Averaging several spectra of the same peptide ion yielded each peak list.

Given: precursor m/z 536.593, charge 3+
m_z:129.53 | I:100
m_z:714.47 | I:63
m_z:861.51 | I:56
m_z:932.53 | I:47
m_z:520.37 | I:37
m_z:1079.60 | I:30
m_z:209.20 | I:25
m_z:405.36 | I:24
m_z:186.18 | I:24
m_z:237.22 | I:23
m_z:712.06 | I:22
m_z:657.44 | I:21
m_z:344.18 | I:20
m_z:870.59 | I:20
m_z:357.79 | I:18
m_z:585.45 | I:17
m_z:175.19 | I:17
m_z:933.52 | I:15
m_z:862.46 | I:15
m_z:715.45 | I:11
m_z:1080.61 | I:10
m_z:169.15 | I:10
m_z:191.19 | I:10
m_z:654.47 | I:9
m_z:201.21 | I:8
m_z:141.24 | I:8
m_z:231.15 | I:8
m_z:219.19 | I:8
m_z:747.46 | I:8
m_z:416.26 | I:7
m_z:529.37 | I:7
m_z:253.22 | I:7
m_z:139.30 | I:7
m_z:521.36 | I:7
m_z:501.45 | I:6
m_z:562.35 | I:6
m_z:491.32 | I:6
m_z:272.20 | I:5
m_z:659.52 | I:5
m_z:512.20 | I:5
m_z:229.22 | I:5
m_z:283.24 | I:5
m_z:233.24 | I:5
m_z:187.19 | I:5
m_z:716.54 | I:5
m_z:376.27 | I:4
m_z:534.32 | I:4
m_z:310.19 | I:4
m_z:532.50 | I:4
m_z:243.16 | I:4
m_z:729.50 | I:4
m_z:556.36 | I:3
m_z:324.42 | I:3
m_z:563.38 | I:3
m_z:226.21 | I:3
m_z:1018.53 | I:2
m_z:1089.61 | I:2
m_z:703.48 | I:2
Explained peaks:
ion	m/z
y1 +R	175.19
y3 +VM	405.36
y4 +D	520.37
y5 +H	657.44
y6 +G	714.47
y7 +F	861.51
y8 +A	932.53
y9 +F	1079.60
y11^2 +DI	654.47
y12^2 +D	712.06
b2 +GK	186.18
b4 +DD	416.26
b5 +I	529.37
b7 +FA	747.46
b2-17	169.15
b3-18	283.24
b7-18	729.50
y4 iso1	521.36
y6 iso1	715.45
y7 iso1	862.46
y8 iso1	933.52
y9 iso1	1080.61
Match: GKDDIFAFGHDVMR (prob. 0.99)
Molecular formula: C71H106N20O21S
Intensity explained: 55%
Bond coverage: 11 of 13

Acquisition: The sample material stems from Zea mays. How were the ions fragmented? By HCD. MS2 resolution: low (0.5 m/z tolerance).